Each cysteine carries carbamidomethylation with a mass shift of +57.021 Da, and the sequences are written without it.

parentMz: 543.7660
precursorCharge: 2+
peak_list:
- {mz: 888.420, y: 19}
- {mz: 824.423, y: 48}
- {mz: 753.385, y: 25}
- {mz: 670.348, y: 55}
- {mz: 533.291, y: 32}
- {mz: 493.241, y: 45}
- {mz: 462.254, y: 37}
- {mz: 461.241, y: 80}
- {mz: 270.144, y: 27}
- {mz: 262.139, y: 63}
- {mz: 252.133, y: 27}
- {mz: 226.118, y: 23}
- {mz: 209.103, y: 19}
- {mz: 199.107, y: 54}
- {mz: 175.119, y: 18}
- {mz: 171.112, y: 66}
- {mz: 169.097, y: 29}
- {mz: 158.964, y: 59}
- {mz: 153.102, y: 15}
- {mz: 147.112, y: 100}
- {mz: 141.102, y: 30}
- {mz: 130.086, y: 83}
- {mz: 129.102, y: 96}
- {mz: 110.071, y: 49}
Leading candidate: TPAM[Oxidation]HASLDK
Estimated probability: 99%
Lower-ranked matches: none in contention
Formula: C45H75N13O16S
Calculated monoisotopic mass: 1085.5175 Da
Share of listed intensity explained: 90%
Measured neutral mass: 1085.517 Da
Order not fixed by the main ion series: S7-L8
Annotated peaks: {"y1": 147.112, "y1-H2O": 129.102, "y1-NH3": 130.086, "y9-CH4SO^2+": 461.241, "a2": 171.112, "y2": 262.139, "y6": 670.348, "b2": 199.107, "immonium H": 110.071, "y8-CH4SO": 824.423, "y9^2+": 493.241, "y4": 462.254, "y5": 533.291, "int. PA-CO": 141.102, "int. PA": 169.097, "b3": 270.144, "b3-H2O": 252.133, "y7-CH4SO": 753.385, "y8": 888.420, "int. HA": 209.103}

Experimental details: The origin of the sample is Rattus norvegicus. Experimental condition: method: nanoLC-MS/MS, data-dependent acquisition, label-free. Enzymatic digestion was performed using trypsin.